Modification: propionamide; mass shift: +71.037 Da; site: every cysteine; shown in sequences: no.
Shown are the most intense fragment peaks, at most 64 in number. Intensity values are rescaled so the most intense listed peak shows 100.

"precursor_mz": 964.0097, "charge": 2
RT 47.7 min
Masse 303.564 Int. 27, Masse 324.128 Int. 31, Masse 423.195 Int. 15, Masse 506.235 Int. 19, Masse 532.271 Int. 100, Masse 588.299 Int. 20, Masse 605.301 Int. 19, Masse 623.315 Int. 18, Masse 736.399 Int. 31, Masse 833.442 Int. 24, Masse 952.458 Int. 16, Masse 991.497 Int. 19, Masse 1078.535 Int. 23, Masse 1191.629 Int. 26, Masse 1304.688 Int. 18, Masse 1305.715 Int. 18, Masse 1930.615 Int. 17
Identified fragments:
324.128  b3
423.195  b4
506.235  b5-H2O
532.271  y5
605.301  b6-H2O
623.315  b6
736.399  b7
833.442  y8
991.497  y10
1078.535  y11
1191.629  y12
1304.688  y13
Best candidate: GHEVTVLISSASTIPNSSK, probability 90%
Formula: C82H139N23O30
Explained intensity: 78%
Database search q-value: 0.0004
Observed mass: 1926.005 Da

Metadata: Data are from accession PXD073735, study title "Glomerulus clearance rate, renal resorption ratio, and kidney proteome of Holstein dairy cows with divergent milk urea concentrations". The biological material was derived from Bos taurus. Recorded for this sample: strain: German Holstein; material: kidney cortex and medulla; medium: total mixed ration, 15% crude protein. Proteins were cut into peptides with trypsin. MS/MS acquired on Q Exactive HF.